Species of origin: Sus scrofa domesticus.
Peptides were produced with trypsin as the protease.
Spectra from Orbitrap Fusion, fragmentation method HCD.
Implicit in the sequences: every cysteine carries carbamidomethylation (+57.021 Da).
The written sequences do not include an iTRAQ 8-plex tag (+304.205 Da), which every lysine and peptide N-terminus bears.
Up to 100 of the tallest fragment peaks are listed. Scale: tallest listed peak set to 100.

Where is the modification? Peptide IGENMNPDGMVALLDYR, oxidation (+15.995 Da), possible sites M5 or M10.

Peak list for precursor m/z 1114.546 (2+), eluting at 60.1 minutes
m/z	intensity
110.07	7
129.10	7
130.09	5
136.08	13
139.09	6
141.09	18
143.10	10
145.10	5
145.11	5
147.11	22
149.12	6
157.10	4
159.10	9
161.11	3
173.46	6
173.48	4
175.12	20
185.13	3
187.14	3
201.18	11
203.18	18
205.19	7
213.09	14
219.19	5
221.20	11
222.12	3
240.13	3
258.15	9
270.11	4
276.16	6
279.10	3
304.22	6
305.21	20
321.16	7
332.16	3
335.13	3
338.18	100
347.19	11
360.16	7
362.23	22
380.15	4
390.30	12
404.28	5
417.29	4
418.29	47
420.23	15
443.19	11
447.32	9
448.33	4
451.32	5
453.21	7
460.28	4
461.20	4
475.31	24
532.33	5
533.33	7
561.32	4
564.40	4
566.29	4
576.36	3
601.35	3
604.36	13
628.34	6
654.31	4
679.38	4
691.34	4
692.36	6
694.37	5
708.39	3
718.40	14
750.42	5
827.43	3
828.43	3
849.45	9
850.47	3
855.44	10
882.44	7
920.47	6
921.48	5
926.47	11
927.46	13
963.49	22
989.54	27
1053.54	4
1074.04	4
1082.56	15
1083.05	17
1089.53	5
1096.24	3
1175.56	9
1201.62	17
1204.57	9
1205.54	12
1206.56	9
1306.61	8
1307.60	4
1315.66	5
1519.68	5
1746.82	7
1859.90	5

The site of modification is M10; the peptide is IGENMNPDGM[Oxidation]VALLDYR. M10, not M5, is consistent with b5 at 849.45, y9 at 1053.54 and b8 at 1175.56.

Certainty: confident
Annotation: 136.08 [immonium Y], 175.12 [y1], 270.11 [int PDG], 321.16 [y2-17], 338.18 [y2], 390.30 [a1], 418.29 [b1], 447.32 [a2], 453.21 [y3], 475.31 [b2], 566.29 [y4], 576.36 [a3], 604.36 [b3], 679.38 [y5], 718.40 [b4], 750.42 [y6], 849.45 [b5], 963.49 [b6], 989.54 [y9-64], 1053.54 [y9], 1175.56 [b8], 1201.62 [y11-64], 1315.66 [y12-64]